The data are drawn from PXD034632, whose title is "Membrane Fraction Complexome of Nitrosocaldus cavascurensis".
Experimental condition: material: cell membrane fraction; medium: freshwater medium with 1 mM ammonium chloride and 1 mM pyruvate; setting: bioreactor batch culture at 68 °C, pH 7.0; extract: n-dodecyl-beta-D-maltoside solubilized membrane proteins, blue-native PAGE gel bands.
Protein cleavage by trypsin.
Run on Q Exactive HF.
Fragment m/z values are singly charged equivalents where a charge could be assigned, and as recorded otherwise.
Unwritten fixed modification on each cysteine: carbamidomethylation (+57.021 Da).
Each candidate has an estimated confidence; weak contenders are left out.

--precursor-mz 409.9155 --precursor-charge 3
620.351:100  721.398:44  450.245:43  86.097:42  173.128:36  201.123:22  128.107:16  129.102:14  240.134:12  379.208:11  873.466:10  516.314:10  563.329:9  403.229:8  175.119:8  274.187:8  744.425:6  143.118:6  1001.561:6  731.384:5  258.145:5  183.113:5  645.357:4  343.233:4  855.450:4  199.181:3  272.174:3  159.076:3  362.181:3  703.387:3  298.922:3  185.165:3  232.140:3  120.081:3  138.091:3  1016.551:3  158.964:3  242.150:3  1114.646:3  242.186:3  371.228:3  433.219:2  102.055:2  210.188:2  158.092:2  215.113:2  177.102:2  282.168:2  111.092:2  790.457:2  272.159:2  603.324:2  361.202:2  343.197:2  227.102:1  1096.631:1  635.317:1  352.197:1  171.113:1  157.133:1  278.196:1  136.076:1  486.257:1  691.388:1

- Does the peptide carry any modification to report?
  None to report.

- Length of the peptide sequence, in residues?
  It contains 10 residues.

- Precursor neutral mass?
  In daltons, 1226.725, from (m/z − 1.00728) × 3.

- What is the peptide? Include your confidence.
  ILKEVELEVR (near certain)

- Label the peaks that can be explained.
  {"86.097": "imm. L/I", "102.055": "imm. E", "158.092": "y1-NH3+", "175.119": "y1+", "199.181": "a2+", "274.187": "y2+", "371.228": "LKE internal", "403.229": "y3+", "486.257": "KEVE internal", "516.314": "y4+", "645.357": "y5+", "744.425": "y6+", "855.450": "y7-H2O+", "873.466": "y7+", "1001.561": "y8+", "1096.631": "y9-H2O+", "1114.646": "y9+"}

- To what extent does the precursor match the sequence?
  The error is +1.0 ppm relative to the theoretical m/z of 409.9151.

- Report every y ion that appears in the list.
  y1, y2, y3, y4, y5, y6, y7, y8 and y9.

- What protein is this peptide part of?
  Putative radical SAM domain protein (NCAV_1276, A0A2K5AS20), residues 275 to 284.